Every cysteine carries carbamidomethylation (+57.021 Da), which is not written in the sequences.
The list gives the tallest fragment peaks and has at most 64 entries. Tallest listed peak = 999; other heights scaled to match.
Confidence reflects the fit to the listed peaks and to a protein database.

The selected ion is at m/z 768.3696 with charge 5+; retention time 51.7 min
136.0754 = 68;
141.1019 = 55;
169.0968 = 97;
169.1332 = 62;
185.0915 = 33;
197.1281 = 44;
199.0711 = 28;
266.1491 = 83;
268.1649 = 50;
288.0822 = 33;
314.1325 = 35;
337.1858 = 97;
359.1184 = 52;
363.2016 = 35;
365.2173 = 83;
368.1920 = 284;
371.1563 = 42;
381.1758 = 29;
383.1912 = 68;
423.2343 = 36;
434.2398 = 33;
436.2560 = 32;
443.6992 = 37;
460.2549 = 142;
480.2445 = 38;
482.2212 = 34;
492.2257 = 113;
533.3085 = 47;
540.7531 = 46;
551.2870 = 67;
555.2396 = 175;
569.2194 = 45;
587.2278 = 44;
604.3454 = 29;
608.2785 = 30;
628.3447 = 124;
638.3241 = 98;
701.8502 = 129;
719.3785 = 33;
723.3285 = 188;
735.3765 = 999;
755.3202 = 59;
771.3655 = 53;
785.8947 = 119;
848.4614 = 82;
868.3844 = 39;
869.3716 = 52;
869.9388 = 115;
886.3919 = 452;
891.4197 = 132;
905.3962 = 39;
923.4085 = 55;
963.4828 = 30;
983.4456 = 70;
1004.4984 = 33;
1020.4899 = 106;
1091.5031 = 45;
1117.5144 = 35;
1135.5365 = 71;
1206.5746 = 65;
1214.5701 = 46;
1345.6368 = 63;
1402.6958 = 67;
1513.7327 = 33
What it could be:
1. DPPAVENYPPPPAPAPTDGSEPAPAPVADGDIPSQFTR (0.90)
PTMs: none
Molecular formula: C171H253N43O58
Mass error: -1.4 ppm
Intensity explained: 81%
Cleavages seen: 18 of 37
Observed mass: 3836.812 Da
Fragment matches: 423.23 (y3+), 551.29 (y4+), 638.32 (y5+), 735.38 (y6+), 368.19 (y6++), 848.46 (y7+), 963.48 (y8+), 1135.54 (y10+), 1206.57 (y11+), 1402.70 (y13+), 701.85 (y13++), 785.89 (y15++), 869.94 (y17++), 381.18 (b4+), 480.24 (b5+), 723.33 (b7+), 886.39 (b8+), 983.45 (b9+), 1345.64 (b13+), 1513.73 (b15+), 1117.51 (y10-H2O+), 868.38 (b8-H2O+), 869.37 (b8-NH3+), 185.09 (a2+), 141.10 (internal PA-CO), 169.10 (internal PA), 169.13 (internal PV-CO), 197.13 (internal PV), 266.15 (internal PPA), 268.16 (internal PAV), 288.08 (internal DGD), 314.13 (internal PTD), 337.19 (internal PAPA), 359.12 (internal ADGD), 363.20 (internal PPPA), 365.22 (internal PPAV), 371.16 (internal PTDG), 383.19 (internal PVAD), 434.24 (internal PPAPA), 436.26 (internal PAPVA), 460.25 (internal PPPPA), 482.22 (internal PAPTD), 533.31 (internal PAPAPV), 555.24 (internal PVADGD), 587.23 (internal PTDGSE), 136.08 (imm. Y)

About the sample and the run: The biological material was derived from Homo sapiens. The sample was digested using trypsin. Fragmentation by HCD.